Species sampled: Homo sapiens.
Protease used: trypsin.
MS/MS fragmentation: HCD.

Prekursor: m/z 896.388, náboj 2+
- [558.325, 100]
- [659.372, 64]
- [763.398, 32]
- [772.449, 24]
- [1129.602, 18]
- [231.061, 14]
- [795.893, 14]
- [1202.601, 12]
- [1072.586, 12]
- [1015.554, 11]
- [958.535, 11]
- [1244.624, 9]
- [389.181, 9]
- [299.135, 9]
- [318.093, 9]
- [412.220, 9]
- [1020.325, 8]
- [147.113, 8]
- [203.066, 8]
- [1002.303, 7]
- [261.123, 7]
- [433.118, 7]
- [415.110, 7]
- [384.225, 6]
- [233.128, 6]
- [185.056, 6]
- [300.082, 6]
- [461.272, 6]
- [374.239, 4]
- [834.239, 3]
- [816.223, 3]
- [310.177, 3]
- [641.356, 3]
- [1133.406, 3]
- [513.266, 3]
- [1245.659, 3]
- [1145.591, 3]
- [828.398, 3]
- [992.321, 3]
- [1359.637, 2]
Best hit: DDSDDDGGGWITPSNIK
P(correct): 99%
Modified residues: none | Matched intensity: 77% | From protein: RNA-binding protein NOB1 (NOB1, Q9ULX3)
Fragment matches:
- [558.325, 100] = y5
- [659.372, 64] = y6
- [763.398, 32] = none
- [772.449, 24] = y7
- [1129.602, 18] = y11
- [231.061, 14] = b2
- [795.893, 14] = none
- [1202.601, 12] = none
- [1072.586, 12] = y10
- [1015.554, 11] = y9
- [958.535, 11] = y8
- [1244.624, 9] = y12
- [389.181, 9] = none
- [299.135, 9] = internal-PSN
- [318.093, 9] = b3
- [412.220, 9] = internal-PSNI
- [1020.325, 8] = b10
- [147.113, 8] = y1
- [203.066, 8] = a2
- [1002.303, 7] = b10-H2O
- [261.123, 7] = none
- [433.118, 7] = b4
- [415.110, 7] = b4-H2O
- [384.225, 6] = none
- [233.128, 6] = none
- [185.056, 6] = none
- [300.082, 6] = b3-H2O
- [461.272, 6] = y4
- [374.239, 4] = y3
- [834.239, 3] = b9
- [816.223, 3] = b9-H2O
- [310.177, 3] = none
- [641.356, 3] = y6-H2O
- [1133.406, 3] = b11
- [513.266, 3] = none
- [1245.659, 3] = none
- [1145.591, 3] = none
- [828.398, 3] = none
- [992.321, 3] = a10
- [1359.637, 2] = y13